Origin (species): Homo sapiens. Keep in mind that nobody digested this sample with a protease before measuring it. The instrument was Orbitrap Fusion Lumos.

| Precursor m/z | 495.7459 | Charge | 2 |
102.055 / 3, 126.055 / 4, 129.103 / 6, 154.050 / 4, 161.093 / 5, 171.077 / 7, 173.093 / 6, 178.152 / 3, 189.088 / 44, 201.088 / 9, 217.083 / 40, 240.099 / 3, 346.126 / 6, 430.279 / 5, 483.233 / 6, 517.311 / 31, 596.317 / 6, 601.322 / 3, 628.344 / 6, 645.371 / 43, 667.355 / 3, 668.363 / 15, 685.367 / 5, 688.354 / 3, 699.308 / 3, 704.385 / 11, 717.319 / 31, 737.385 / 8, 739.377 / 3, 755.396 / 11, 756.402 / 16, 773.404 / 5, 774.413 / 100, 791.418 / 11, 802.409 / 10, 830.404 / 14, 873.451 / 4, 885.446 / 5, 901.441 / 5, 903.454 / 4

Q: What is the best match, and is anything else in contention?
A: SEEQSRLAA
Match probability: 99%

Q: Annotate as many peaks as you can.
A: 102.055 [imm E], 161.093 [y2], 189.088 [a2], 217.083 [b2], 346.126 [b3], 430.279 [y4], 517.311 [y5], 628.344 [y6-NH3], 645.371 [y6], 699.308 [b6-H2O], 717.319 [b6], 756.402 [y7-H2O], 774.413 [y7], 802.409 [a7], 830.404 [b7], 873.451 [a8], 885.446 [y8-H2O], 901.441 [b8], 903.454 [y8]

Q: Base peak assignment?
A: m/z 774.413 is identified as y7, representing the last 7 residues (EQSRLAA), charge 1+.